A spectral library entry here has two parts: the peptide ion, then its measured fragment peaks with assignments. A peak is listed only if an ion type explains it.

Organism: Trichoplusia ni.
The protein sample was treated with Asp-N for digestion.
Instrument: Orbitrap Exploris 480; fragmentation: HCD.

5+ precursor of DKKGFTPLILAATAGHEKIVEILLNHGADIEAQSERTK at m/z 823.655
1039.224 / 100 "y29+++ 13C"
1001.530 / 94 "y28+++ 13C"
977.851 / 74 "y27+++ 13C"
129.102 / 58 "y1-H2O"
1038.894 / 39 "y29+++"
500.795 / 39 "b9++"
1001.191 / 38 "y28+++"
977.520 / 31 "y27+++"
778.374 / 28 "y14++"
226.119 / 27 "b2-H2O"
953.839 / 27 "y26+++"
887.501 / 27 "b8"
896.808 / 26 "y24+++ 13C"
1013.028 / 25 "y18++ 13C"
834.920 / 23 "y15++"
721.362 / 23 "y13++"
1000.586 / 22 "b9"
620.336 / 22 "y5"
120.081 / 22 "imm. F"
557.338 / 22 "b10++"
920.157 / 21 "y25+++"
819.436 / 21 "y7"
948.496 / 20 "y17++ 13C"
891.467 / 17 "y16++"
677.363 / 17 "b6"
444.252 / 17 "b8++"
1304.648 / 17 "y12"
211.144 / 17 "internal PL"
748.396 / 16 "y6"
652.827 / 16 "y12++"
1012.524 / 16 "y18++"
410.220 / 15 "y7++"
1076.587 / 15 "y30+++"
896.479 / 14 "y24+++"
947.994 / 13 "y17++"
1061.568 / 11 "y9"
Conf.: very high, 99%

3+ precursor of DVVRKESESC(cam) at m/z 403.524
187.108 / 100 "a2"
179.049 / 42 "y1"
133.043 / 32 "imm. C(cam)"
215.103 / 21 "b2"
497.734 / 10 "y8++"
217.082 / 9 "internal ES"
515.765 / 9 "b9++"
266.081 / 8 "y2"
199.071 / 6 "internal ES-H2O"
727.411 / 6 "b6"
506.758 / 5 "b9-H2O++"
470.273 / 5 "b4"
814.443 / 5 "b7"
355.203 / 4 "b6-H2O++"
189.087 / 4 "internal ES-CO"
796.430 / 4 "b7-H2O"
472.246 / 3 "b8++"
488.730 / 3 "y8-H2O++"
598.369 / 3 "b5"
407.725 / 3 "b7++"
513.314 / 2 "internal VRKE"
399.215 / 2 "b7-NH3++"
248.070 / 2 "y2-H2O"
943.485 / 2 "b8"
709.400 / 2 "b6-H2O"
Conf.: very high, 99%

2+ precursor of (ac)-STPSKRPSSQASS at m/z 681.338
1131.575 / 100 "y11"
566.292 / 63 "y11++"
213.087 / 52 "b2-H2O"
1034.531 / 28 "y10"
699.379 / 26 "b6"
193.082 / 26 "y2"
819.401 / 23 "y8"
628.819 / 23 "b12++"
1169.587 / 23 "b11"
616.818 / 21 "y12++"
672.333 / 21 "precursor-H2O++"
585.301 / 15 "b11++"
549.780 / 15 "b10++"
1114.555 / 14 "y11-NH3"
947.503 / 13 "y9"
469.292 / 13 "internal PSKR"
159.076 / 12 "internal AS"
185.092 / 11 "internal PS"
286.140 / 11 "internal TPS"
Conf.: very high, 99%